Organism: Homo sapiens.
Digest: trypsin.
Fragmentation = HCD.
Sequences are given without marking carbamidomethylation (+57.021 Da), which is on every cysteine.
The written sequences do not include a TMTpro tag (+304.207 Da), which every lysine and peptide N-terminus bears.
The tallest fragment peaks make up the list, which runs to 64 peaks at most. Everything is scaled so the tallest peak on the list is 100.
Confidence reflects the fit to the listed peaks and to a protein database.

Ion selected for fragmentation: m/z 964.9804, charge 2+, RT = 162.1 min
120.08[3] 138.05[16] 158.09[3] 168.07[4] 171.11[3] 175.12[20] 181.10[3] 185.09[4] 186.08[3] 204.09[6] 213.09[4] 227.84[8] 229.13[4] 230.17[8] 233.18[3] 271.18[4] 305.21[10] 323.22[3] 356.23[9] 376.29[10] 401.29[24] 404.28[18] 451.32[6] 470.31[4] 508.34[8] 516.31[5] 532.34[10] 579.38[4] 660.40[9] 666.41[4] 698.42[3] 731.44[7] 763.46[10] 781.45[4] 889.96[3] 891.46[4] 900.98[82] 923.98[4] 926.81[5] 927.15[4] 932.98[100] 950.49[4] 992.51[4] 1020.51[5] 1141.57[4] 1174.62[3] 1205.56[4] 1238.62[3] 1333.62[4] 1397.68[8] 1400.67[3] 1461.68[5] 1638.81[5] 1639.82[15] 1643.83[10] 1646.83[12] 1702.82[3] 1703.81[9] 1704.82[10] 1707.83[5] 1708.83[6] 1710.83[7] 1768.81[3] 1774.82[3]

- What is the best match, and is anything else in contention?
  VQQACEM[Oxidation]VM[Oxidation]DILR - confident

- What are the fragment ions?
  932.98 is parent-64^2+; 401.29 is y3; 175.12 is y1; 404.28 is b1; 305.21 is tag ion; 376.29 is a1; 532.34 is b2; 660.40 is b3; 731.44 is b4; 1461.68 is y12-64; 1020.51 is b6; 516.31 is y4; 1205.56 is y10-64; 891.46 is b5; 271.18 is y2-17; 992.51 is a6; 1333.62 is y11-64; 698.42 is y6-64; 158.09 is y1-17

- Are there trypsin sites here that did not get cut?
  Missed sites: 0.

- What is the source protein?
  Far upstream element-binding protein 2 (KHSRP, Q92945), residues 292 to 304.

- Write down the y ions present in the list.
  y1, y3 and y4.

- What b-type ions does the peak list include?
  b1, b2, b3, b4, b5 and b6.